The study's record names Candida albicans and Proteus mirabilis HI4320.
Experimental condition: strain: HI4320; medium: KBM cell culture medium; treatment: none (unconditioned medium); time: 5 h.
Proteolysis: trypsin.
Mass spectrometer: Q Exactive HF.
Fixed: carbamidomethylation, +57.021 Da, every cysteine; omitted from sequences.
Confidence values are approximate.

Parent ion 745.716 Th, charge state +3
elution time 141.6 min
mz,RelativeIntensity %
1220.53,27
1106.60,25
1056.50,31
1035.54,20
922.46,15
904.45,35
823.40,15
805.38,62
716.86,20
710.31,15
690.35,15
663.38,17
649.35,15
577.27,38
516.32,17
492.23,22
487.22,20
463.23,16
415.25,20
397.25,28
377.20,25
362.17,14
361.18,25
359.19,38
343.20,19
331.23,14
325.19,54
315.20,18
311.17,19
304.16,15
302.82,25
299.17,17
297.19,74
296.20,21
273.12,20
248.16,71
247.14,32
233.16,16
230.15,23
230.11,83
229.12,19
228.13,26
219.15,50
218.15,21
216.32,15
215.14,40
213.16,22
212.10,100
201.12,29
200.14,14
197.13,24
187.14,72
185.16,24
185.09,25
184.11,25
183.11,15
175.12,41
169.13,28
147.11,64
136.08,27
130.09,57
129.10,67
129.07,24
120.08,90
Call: GATIVFVDIRPDTMNLDETK (very likely)
Chemical formula: C97H159N25O33S
Monoisotopic mass: 2234.1253 Da
Matched intensity: 39%
Cleavages seen: 8 of 19
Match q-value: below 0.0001
Neutral mass: 2234.126 Da
Peak labels:
immonium F	120.08
b2	129.07
y1-H2O	129.10
y1-NH3	130.09
y1	147.11
b3-H2O	212.10
b3	230.11
y2-H2O	230.15
y2	248.16
a4	315.20
b4-H2O	325.19
b4	343.20
y3-H2O	359.19
int. FVD	362.17
y3	377.20
y4	492.23
y12++	716.86